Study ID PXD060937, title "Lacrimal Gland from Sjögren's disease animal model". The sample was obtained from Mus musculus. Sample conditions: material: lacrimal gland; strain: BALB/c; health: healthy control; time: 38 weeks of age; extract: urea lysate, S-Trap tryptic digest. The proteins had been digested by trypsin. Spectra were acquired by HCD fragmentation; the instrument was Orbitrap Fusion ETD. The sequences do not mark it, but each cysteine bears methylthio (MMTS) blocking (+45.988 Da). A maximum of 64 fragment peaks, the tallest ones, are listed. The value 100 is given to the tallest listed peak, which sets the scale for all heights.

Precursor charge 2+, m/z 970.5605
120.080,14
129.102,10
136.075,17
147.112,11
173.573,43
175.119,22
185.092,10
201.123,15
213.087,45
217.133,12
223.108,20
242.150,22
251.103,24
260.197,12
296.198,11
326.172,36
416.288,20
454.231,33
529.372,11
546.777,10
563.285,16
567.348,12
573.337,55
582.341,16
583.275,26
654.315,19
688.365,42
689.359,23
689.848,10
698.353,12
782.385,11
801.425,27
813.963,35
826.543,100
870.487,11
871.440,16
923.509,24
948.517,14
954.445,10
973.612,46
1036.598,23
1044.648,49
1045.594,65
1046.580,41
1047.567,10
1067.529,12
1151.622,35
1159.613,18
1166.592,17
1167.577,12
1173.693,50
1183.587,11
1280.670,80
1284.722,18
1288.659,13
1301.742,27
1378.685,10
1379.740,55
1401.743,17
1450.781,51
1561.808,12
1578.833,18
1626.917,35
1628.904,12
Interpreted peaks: 147.112 = y1; 260.197 = y2; 416.288 = y4; 529.372 = y5; 826.543 = y8; 973.612 = y9; 1044.648 = y10; 1173.693 = y11; 1301.742 = y12; 1626.917 = y15; 813.963 = y15(2+); 201.123 = b2; 129.102 = y1-H2O; 1284.722 = y12-NH3; 296.198 = b3-H2O; 326.172 = internal IPD; 454.231 = internal PDLQ; 567.348 = internal PSLLGV; 583.275 = internal PDLQE; 654.315 = internal PDLQEA; 120.080 = F immonium
Proposed sequence: LSIPDLQEAFPSLLGVLK
Reliability: almost certain
Theoretical neutral mass: 1939.1030 Da
Matched intensity: 37%
Bonds covered: 11 of 17
Protein: Protein DOP1B (Dop1b, Q3UHQ6)
Residues: 1771-1788
Taxon: Mus musculus
Stretches of unproven order: L1-S2, P4-L6, P11-L13, G15-V16